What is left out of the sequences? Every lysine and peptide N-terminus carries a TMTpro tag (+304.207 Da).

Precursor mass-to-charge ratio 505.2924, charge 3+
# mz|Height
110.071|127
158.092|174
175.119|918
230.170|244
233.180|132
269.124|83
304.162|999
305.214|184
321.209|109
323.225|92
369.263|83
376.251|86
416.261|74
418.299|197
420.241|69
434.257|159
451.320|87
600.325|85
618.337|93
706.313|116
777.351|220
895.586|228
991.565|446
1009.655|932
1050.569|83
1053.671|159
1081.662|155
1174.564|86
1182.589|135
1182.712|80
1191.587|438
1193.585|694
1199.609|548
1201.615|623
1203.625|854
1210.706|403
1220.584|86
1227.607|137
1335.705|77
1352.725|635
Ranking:
1. KASWEER, almost certain
Mods: only the fixed ones | Formula: C55[13C]14H110N14[15N]4O19 | Calculated mass: 1512.8546 Da | Intensity explained: 33% | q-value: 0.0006
Fragment ions: 304.162 (y2); 175.119 (y1); 1210.706 (b5); 895.586 (b3); 777.351 (y6); 305.214 (whole tag); 158.092 (y1-NH3); 1053.671 (a4); 1081.662 (b4); 706.313 (y5); 369.263 (b1++); 1182.712 (a5)

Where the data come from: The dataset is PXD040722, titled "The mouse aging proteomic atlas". Sample: Mus musculus. Recorded for this sample: strain: C57BL/6J; genotype: wild type; mixed in run: ages 6, 15, 24 and 30 months. Protein cleavage by trypsin. Spectrometer: Orbitrap Fusion Lumos.